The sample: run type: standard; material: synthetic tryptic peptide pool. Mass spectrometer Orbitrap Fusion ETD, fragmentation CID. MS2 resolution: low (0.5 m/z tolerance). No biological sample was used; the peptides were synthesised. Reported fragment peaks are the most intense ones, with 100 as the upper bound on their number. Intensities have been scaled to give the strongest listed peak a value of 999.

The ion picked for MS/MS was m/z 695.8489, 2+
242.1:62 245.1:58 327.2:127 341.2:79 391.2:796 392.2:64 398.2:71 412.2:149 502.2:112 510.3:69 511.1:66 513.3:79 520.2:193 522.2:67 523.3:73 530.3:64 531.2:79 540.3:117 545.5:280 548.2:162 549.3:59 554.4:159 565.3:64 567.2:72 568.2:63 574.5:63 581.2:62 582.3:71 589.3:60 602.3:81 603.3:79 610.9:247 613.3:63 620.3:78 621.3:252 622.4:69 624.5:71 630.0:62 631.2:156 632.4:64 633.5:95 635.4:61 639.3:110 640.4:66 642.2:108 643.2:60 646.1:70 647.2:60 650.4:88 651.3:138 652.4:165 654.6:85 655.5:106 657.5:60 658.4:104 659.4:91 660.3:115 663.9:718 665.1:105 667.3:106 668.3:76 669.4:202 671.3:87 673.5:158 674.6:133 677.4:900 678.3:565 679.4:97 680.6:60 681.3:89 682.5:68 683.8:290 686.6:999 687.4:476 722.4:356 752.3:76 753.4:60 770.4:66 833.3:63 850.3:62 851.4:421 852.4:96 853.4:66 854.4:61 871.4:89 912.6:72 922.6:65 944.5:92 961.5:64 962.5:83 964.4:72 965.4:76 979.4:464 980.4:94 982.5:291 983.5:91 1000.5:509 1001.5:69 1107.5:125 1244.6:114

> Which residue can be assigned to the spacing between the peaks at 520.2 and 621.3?
Spacing 101.1 -> threonine (T), residue mass 101.0.

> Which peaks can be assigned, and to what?
m/z 391.2: y3
m/z 392.2: y3 iso1
m/z 412.2: b4
m/z 502.2: y4-H2O
m/z 520.2: y4
m/z 522.2: b5-H2O
m/z 523.3: b5-NH3
m/z 540.3: b5
m/z 554.4: y9++
m/z 610.9: y10++
m/z 621.3: y5
m/z 622.4: y5 iso1
m/z 639.3: y11++
m/z 651.3: b6-H2O
m/z 652.4: b6-NH3
m/z 669.4: b6
m/z 686.6: precursor-H2O++
m/z 722.4: y6
m/z 752.3: b7-H2O
m/z 770.4: b7
m/z 833.3: y7-H2O
m/z 851.4: y7
m/z 852.4: y7 iso1
m/z 871.4: b8
m/z 961.5: y8-H2O
m/z 979.4: y8
m/z 980.4: y8 iso1
m/z 982.5: b9-H2O
m/z 983.5: b9-H2O iso1
m/z 1000.5: b9
m/z 1001.5: b9 iso1
m/z 1107.5: y9
m/z 1244.6: b11

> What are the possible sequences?
#1 LGLQQETTEPM(ox)K - 99%